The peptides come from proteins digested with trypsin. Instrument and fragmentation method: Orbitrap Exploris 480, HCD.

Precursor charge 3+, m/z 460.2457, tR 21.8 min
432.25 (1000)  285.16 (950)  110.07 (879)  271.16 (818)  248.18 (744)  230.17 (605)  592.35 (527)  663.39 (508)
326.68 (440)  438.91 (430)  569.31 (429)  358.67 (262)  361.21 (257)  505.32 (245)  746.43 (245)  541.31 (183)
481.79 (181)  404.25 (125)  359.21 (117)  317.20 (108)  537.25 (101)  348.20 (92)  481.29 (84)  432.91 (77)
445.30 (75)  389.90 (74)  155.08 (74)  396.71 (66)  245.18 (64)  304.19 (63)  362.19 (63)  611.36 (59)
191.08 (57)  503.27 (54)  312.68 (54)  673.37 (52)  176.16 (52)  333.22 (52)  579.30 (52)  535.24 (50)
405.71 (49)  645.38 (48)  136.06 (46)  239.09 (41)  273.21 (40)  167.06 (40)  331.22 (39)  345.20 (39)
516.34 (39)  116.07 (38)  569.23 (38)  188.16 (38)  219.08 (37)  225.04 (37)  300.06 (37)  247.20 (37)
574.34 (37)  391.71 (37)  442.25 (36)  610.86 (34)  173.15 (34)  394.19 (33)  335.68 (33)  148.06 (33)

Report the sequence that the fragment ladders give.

The uncharged mass of the precursor at m/z 460.2457 (3+) is 1377.715 Da.

From the C-terminus, the y series, with water plus one proton (19.018) as its origin:
y1 148.06: +129.04 = E
y2 505.32: +357.26 = K(+229.16)
y3 592.35: +87.03 = S
y4 663.39: +71.04 = A
Step from the final y ion to the whole peptide (MH+): 715.33 = a stretch of undetermined residues

b series, N-terminal end first, starting from the mass of a proton (1.007):
b1 361.21: +360.20 = M with the terminal +229.16
b2 432.25: +71.04 = A
b3 569.31: +137.06 = H

The complement of y 663.39 lies 147.03 from b 569.31: M(+15.99)

Sequence matched: (tmt)-MAHM(ox)ASK(tmt)E (theoretical mass 1377.715 Da).

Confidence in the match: 99%
Peak annotations: y1 at 148.06, y2 at 505.32, y3 at 592.35, y4 at 663.39, y5(2+) at 405.71, b1 at 361.21, b2 at 432.25, b3 at 569.31, b3(2+) at 285.16, b4(2+) at 358.67, b5(2+) at 394.19, y3-18 at 574.34, y4-18 at 645.38, y5-64 at 746.43, y5-18(2+) at 396.71, a1 at 333.22, a2 at 404.25, a3 at 541.31, p-64(3+) at 438.91, internal M(ox)A-28 at 191.08, internal M(ox)A at 219.08, internal SK(tmt) at 445.30, internal ASK(tmt) at 516.34, H immonium at 110.07, tag ion at 230.17